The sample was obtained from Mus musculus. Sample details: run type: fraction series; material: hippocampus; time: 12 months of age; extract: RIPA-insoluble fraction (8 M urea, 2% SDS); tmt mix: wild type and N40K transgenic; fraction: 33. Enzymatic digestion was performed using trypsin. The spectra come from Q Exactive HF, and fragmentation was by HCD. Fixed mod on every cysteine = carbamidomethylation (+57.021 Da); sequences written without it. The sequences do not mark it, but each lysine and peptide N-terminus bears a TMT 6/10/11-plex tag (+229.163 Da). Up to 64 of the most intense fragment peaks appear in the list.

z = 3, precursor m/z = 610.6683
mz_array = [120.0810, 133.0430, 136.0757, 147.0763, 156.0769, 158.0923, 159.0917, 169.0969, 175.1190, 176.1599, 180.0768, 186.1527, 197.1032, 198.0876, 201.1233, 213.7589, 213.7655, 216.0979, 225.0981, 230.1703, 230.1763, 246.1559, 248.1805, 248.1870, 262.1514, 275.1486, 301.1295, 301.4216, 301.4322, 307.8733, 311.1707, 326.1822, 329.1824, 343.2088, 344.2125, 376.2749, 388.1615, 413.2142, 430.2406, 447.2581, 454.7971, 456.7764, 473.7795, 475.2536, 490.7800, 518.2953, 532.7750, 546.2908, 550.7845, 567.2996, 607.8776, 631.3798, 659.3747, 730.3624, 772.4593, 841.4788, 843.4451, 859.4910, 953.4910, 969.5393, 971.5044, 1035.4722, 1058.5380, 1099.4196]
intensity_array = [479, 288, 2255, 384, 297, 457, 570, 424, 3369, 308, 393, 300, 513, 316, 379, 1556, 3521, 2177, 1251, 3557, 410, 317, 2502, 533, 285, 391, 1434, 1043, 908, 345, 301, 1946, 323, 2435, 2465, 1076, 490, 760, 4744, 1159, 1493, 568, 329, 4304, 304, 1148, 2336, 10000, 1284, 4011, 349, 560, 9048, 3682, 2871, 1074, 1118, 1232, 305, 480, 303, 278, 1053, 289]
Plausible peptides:
1. NMALLSQLYHSPAR	confident
Modifications: only the fixed ones
Molecular formula: C78[13C]4H133N22[15N]O22S
Mass error: +0.5 ppm
Matched intensity: 76%
Backbone bonds with an ion: 13 of 13
Organism: Mus musculus
Observed mass: 1828.983 Da
Order not shown by the fragments: none
Fragment ions: 175.1190 = y1, 246.1559 = y2, 343.2088 = y3, 430.2406 = y4, 567.2996 = y5, 730.3624 = y6, 843.4451 = y7, 971.5044 = y8, 1058.5380 = y9, 344.2125 = b1, 475.2536 = b2, 546.2908 = b3, 659.3747 = b4, 772.4593 = b5, 859.4910 = b6, 158.0923 = y1-NH3, 326.1822 = y3-NH3, 413.2142 = y4-NH3, 275.1486 = y5-H2O^2+, 953.4910 = y8-H2O, 841.4788 = b6-H2O, 969.5393 = b7-H2O, 447.2581 = a2, 518.2953 = a3, 631.3798 = a4, 169.0969 = PA internal, 197.1032 = HS-CO internal, 198.0876 = SQ-H2O internal, 201.1233 = LS internal, 216.0979 = SQ internal, 225.0981 = HS internal, 301.1295 = YH internal, 311.1707 = LSQ-H2O internal, 329.1824 = LSQ internal, 388.1615 = YHS internal, 136.0757 = imm(Y), 230.1703 = cleaved tag